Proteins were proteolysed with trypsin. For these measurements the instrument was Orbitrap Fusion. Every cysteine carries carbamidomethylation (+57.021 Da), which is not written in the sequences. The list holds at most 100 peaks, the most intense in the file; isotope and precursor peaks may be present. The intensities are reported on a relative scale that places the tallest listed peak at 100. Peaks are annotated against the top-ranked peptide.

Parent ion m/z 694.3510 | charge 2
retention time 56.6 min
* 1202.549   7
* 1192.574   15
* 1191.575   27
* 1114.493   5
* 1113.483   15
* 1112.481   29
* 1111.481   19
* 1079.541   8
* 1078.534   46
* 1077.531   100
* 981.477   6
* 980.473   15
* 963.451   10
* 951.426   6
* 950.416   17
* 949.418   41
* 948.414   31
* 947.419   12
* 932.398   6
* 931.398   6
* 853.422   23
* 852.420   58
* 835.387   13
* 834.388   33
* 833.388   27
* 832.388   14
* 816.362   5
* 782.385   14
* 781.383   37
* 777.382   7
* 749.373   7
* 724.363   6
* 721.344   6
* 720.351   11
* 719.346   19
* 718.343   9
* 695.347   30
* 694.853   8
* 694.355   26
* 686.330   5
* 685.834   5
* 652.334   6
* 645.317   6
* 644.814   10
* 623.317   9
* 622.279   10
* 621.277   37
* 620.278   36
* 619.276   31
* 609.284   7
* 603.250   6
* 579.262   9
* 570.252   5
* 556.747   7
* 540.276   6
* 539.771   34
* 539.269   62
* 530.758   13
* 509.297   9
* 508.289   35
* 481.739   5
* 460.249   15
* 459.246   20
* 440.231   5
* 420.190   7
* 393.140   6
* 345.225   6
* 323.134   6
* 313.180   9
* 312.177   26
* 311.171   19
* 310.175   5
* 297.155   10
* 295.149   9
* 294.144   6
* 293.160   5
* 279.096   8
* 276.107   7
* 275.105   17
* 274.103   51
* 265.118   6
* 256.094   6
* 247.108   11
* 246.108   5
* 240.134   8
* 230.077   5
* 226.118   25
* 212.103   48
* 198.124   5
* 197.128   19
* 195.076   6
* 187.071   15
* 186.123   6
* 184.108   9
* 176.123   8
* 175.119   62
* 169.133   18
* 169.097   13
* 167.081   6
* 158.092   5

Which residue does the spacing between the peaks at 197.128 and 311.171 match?
The peaks are 114.043 apart, matching asparagine (N) with residue mass 114.043.

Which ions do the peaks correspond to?
175.119 y1 +R; 345.225 y3 +AV; 508.289 y4 +Y; 623.317 y5 +D; 724.363 y6 +T; 781.383 y7 +G; 852.420 y8 +A; 980.473 y9 +Q; 1077.531 y10 +P; 539.269 y10++; 1191.575 y11 +N; 644.814 y12++ +P; 197.128 b2 +VP; 311.171 b3 +N; 158.092 y1-NH3; 963.451 y9-NH3; 481.739 y9-H2O++; 530.758 y10-NH3++; 293.160 b3-H2O; 294.144 b3-NH3; 169.133 a2; 685.834 precursor-NH3++; 694.355 precursor++; 184.108 int. PN-CO; 198.124 int. PQ-CO; 212.103 int. PN; 226.118 int. PQ; 256.094 int. GTD-H2O; 274.103 int. GTD; 279.096 int. DY; 297.155 int. PQA; 570.252 int. PQAGTD; 176.123 y1 13C; 275.105 int. GTD 13C; 276.107 int. GTD 13C2; 509.297 y4 13C; 539.771 y10++ 13C; 540.276 y10++ 13C2; 645.317 y12++ 13C; 686.330 precursor-NH3++ 13C; 694.853 precursor++ 13C; 782.385 y7 13C; 853.422 y8 13C; 981.477 y9 13C; 1078.534 y10 13C; 1079.541 y10 13C2; 1192.574 y11 13C

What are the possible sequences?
{"VPNPQAGTDYAVR": "high"}